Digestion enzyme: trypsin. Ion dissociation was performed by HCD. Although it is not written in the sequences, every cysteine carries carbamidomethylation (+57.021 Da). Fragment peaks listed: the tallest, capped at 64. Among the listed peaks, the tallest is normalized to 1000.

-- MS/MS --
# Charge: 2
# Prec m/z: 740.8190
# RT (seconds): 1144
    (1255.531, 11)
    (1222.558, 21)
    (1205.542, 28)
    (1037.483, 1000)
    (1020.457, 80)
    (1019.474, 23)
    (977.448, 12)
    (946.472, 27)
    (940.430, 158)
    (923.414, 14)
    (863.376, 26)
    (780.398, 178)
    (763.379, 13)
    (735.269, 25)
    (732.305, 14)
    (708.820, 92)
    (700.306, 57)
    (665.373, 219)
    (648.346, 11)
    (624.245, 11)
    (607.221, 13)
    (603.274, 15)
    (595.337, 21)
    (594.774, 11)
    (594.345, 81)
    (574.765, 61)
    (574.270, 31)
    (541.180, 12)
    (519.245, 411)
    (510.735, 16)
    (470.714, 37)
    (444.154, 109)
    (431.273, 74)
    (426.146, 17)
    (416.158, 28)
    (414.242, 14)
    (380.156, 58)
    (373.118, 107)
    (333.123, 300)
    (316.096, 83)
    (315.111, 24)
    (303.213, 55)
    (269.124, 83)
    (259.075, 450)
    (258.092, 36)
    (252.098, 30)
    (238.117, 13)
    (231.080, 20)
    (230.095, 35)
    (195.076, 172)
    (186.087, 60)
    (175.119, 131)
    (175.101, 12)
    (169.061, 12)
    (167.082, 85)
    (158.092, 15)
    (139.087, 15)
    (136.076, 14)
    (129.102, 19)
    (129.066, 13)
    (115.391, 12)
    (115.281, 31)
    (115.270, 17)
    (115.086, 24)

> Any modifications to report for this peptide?
Yes, the peptide bears cyclisation to pyroglutamate on the N-terminus and oxidation on M2.

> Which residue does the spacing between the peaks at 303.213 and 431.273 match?
The observed gap, 128.060, agrees with the residue mass of glutamine (Q), 128.059.

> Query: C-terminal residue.
R (arginine).

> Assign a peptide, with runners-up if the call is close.
(-17.03)-QM(+15.99)GQPCDAYQKR (prob. 0.99)

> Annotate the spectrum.
136.076 (immonium Y) | 158.092 (y1-NH3) | 175.119 (y1) | 186.087 (internal-GQ) | 195.076 (b2-CH4SO) | 230.095 (internal-PC-CO) | 231.080 (a2) | 252.098 (b3-CH4SO) | 258.092 (internal-PC) | 259.075 (b2) | 303.213 (y2) | 316.096 (b3) | 333.123 (internal-M(+15.99)GQ) | 373.118 (internal-PCD) | 380.156 (b4-CH4SO) | 414.242 (y3-NH3) | 416.158 (a4) | 426.146 (b4-H2O) | 431.273 (y3) | 444.154 (b4) | 470.714 (y7²⁺) | 510.735 (y8-NH3²⁺) | 519.245 (y8²⁺) | 574.270 (y9-H2O²⁺) | 574.765 (y9-NH3²⁺) | 603.274 (y10-NH3²⁺) | 607.221 (internal-PCDAY) | 648.346 (y5-NH3) | 665.373 (y5) | 708.820 (parent-CH4SO²⁺) | 732.305 (parent-NH3²⁺) | 763.379 (y6-NH3) | 780.398 (y6) | 940.430 (y7) | 1019.474 (y8-H2O) | 1020.457 (y8-NH3) | 1037.483 (y8) | 1205.542 (y10-NH3) | 1222.558 (y10)

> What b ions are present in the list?
b2, b3 and b4.

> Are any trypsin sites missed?
Uncut after K11; total 1.

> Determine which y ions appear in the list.
y1, y2, y3, y5, y6, y7, y8 and y10.

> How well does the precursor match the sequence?
The calculated m/z comes out at 740.8190, for an error of 0.0 ppm.